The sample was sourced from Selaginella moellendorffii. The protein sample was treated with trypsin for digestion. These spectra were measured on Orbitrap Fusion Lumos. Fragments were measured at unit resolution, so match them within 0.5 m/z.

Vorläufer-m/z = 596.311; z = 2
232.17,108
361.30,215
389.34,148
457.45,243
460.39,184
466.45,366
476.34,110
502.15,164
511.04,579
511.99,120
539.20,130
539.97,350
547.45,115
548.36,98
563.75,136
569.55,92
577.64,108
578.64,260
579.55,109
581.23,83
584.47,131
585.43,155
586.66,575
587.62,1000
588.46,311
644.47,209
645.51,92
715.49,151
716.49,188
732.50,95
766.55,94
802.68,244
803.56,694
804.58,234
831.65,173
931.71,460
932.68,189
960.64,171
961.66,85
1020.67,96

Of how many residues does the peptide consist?
It contains 10 residues.

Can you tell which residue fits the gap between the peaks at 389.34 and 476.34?
Subtraction gives 87.00, which matches the residue mass of serine (S) (87.03).

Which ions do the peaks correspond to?
232.17 is y2; 361.30 is y3; 460.39 is y4; 588.46 is y5; 716.49 is y6; 803.56 is y7; 931.71 is y8; 466.45 is y8^2+; 539.97 is y9^2+; 389.34 is b3; 476.34 is b4; 732.50 is b6; 831.65 is b7; 960.64 is b8; 715.49 is b6-NH3; 587.62 is precursor-H2O^2+; 804.58 is y7 isotope; 932.68 is y8 isotope; 961.66 is b8 isotope

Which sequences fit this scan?
IFQSQQVEGR (secure, 99%)